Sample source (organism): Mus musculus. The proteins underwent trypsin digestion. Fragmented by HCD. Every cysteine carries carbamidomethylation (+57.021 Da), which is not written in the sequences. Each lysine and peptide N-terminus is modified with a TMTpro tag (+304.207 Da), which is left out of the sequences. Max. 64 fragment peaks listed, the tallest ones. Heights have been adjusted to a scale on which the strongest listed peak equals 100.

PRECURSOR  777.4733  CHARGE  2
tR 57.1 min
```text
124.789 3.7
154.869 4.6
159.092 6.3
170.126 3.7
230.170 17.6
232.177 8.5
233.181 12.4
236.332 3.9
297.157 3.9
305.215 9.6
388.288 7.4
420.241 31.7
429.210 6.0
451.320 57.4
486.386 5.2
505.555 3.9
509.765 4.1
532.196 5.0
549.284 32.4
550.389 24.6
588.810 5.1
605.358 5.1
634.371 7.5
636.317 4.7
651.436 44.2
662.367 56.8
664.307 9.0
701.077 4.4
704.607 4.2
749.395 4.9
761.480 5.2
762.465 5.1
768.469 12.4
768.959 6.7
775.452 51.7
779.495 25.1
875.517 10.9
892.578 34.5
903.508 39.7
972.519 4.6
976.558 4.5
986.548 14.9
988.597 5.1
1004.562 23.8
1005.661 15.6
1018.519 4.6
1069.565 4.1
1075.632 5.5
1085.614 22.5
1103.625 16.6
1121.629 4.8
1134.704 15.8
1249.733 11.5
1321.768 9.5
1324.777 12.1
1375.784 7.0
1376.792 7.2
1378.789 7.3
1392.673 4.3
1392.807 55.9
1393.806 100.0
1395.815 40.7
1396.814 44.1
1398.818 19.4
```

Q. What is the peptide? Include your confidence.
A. DEILQTVK
P(correct): 99%

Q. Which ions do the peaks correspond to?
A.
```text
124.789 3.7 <none>
154.869 4.6 <none>
159.092 6.3 <none>
170.126 3.7 <none>
230.170 17.6 <none>
232.177 8.5 <none>
233.181 12.4 <none>
236.332 3.9 <none>
297.157 3.9 <none>
305.215 9.6 <cleaved tag>
388.288 7.4 <none>
420.241 31.7 <b1>
429.210 6.0 <none>
451.320 57.4 <y1>
486.386 5.2 <none>
505.555 3.9 <none>
509.765 4.1 <none>
532.196 5.0 <none>
549.284 32.4 <b2>
550.389 24.6 <y2>
588.810 5.1 <none>
605.358 5.1 <none>
634.371 7.5 <a3>
636.317 4.7 <none>
651.436 44.2 <y3>
662.367 56.8 <b3>
664.307 9.0 <none>
701.077 4.4 <none>
704.607 4.2 <none>
749.395 4.9 <none>
761.480 5.2 <y4-H2O>
762.465 5.1 <y4-NH3>
768.469 12.4 <prec-H2O++>
768.959 6.7 <prec-NH3++>
775.452 51.7 <b4>
779.495 25.1 <y4>
875.517 10.9 <a5>
892.578 34.5 <y5>
903.508 39.7 <b5>
972.519 4.6 <none>
976.558 4.5 <a6>
986.548 14.9 <b6-H2O>
988.597 5.1 <none>
1004.562 23.8 <b6>
1005.661 15.6 <y6>
1018.519 4.6 <none>
1069.565 4.1 <none>
1075.632 5.5 <a7>
1085.614 22.5 <b7-H2O>
1103.625 16.6 <b7>
1121.629 4.8 <none>
1134.704 15.8 <y7>
1249.733 11.5 <none>
1321.768 9.5 <none>
1324.777 12.1 <none>
1375.784 7.0 <none>
1376.792 7.2 <none>
1378.789 7.3 <none>
1392.673 4.3 <none>
1392.807 55.9 <none>
1393.806 100.0 <none>
1395.815 40.7 <none>
1396.814 44.1 <none>
1398.818 19.4 <none>
```

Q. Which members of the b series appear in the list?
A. b1, b2, b3, b4, b5, b6 and b7.